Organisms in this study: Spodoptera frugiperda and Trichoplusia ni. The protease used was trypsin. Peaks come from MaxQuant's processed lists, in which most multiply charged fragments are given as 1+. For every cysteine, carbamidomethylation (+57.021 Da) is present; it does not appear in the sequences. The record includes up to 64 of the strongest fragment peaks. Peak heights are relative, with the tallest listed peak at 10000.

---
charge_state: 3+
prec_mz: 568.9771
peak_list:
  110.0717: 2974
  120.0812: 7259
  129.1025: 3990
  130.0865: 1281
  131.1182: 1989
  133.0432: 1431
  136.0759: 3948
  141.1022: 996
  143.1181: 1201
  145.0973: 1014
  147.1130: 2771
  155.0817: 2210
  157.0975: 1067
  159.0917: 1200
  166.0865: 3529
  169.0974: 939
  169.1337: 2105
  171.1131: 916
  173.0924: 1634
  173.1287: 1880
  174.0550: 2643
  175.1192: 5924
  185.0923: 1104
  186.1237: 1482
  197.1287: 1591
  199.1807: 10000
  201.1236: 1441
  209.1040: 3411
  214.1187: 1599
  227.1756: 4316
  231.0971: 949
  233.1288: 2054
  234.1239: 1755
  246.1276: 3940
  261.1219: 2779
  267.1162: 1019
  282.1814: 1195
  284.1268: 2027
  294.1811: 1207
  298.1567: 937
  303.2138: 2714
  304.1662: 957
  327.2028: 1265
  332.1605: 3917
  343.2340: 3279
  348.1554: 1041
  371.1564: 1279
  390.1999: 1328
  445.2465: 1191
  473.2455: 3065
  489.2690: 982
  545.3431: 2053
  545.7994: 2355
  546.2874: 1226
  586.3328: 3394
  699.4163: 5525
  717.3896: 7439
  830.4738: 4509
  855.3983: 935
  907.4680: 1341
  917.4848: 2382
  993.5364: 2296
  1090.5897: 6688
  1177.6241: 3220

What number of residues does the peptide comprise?
Peptide length = 15 residues.

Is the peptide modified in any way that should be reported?
No, nothing to report.

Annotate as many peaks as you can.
[(136.0759, "Imm-Y"), (175.1192, "y1+"), (199.1807, "a2+"), (227.1756, "b2+"), (303.2138, "y2+"), (348.1554, "internal SPY"), (545.3431, "y4+"), (545.7994, "y9++"), (717.3896, "y6+"), (830.4738, "y7+"), (993.5364, "y8+"), (1090.5897, "y9+"), (1177.6241, "y10+")]

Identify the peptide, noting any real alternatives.
LLATESPYIGDIEKR (99%)